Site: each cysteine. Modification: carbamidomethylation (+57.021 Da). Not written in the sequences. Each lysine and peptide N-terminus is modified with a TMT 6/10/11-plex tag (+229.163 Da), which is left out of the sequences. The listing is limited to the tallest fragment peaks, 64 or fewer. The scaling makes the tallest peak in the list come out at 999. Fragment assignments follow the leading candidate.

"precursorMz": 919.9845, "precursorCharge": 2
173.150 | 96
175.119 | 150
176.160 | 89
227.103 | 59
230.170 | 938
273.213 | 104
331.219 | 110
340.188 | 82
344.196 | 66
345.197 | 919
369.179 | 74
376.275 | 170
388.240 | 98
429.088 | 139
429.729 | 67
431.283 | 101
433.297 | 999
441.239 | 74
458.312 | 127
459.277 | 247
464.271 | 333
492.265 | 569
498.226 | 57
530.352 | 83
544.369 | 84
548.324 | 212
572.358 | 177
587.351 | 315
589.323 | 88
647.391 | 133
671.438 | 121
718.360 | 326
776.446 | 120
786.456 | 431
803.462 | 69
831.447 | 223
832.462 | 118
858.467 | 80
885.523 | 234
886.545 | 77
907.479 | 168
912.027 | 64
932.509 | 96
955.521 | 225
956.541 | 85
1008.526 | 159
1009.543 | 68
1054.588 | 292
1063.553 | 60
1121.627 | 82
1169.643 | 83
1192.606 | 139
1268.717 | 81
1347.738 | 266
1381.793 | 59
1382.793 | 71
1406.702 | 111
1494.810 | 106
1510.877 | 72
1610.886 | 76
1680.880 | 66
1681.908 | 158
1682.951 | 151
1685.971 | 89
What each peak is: y1 376.275 | y2 433.297 | y3 548.324 | y4 647.391 | y5 776.446 | y6 907.479 | y7 1008.526 | y8 1121.627 | b1 345.197 | b2 492.265 | b3 589.323 | b4 718.360 | b5 831.447 | b6 932.509 | b7 1063.553 | a2 464.271 | internal-PE 227.103 | internal-PEL 340.188 | internal-PELT 441.239 | cleaved tag 230.170
Candidate: DFPELTMEVDGK (0.99)
Chemical formula: C76[13C]8H133N15[15N]2O26S
Calculated mass: 1837.9537 Da
Error: +0.4 ppm
Share of listed intensity explained: 51%
Cleavages seen: 11 of 11
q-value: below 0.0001
Protein: V-type proton ATPase catalytic subunit A (Atp6v1a, A0A1W2Q641)
Taxon: Rattus norvegicus
Precursor neutral mass: 1837.954 Da

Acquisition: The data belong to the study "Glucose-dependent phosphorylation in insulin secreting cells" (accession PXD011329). The sample was prepared from Rattus norvegicus. The sample: strain: INS-1E; material: cell lysate; medium: Krebs-Ringer bicarbonate HEPES buffer; multiplexed conditions: high glucose 16.7 mM and low glucose 2.5 mM at 5, 30 and 60 min. The proteins underwent trypsin digestion. The peptides were measured on LTQ Orbitrap Elite.